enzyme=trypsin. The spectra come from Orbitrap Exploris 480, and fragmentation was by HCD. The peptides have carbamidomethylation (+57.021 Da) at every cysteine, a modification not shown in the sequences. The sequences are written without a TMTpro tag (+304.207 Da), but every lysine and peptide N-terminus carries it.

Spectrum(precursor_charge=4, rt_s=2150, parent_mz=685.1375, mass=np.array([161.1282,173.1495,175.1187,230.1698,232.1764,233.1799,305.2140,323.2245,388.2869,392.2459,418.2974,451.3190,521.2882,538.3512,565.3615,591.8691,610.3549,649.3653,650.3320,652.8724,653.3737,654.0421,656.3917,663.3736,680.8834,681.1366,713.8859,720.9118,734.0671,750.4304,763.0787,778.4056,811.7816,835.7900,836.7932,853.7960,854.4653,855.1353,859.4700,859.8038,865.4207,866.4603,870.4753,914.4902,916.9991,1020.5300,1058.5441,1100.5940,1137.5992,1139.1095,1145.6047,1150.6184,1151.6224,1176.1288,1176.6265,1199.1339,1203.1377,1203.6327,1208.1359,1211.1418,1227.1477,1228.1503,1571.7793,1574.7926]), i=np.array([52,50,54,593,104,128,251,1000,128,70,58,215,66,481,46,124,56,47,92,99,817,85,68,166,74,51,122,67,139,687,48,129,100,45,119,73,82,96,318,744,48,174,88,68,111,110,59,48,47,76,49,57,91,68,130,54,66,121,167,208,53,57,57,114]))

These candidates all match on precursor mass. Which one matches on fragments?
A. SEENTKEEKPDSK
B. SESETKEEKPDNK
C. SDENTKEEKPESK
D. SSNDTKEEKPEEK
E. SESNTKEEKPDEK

Option: A; peptide: SEENTKEEKPDSK. Matching the b and y ions to the spectrum gives 18 for A, 5 for B, 6 for C, 3 for D and 5 for E.

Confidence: 99%
Assignments: [(305.2140, "cleaved tag"), (392.2459, "b1"), (451.3190, "y1"), (521.2882, "b2"), (538.3512, "y2"), (591.8691, "y5++"), (649.3653, "b6++"), (650.3320, "b3"), (653.3737, "y3"), (656.3917, "y6++"), (663.3736, "b9+++"), (680.8834, "precursor-NH3++++"), (681.1366, "precursor-NH3++++ M+1"), (713.8859, "b7++"), (720.9118, "y7++"), (734.0671, "b11+++"), (750.4304, "y4"), (763.0787, "b12+++"), (778.4056, "b8++"), (865.4207, "b5"), (1100.5940, "b11++")]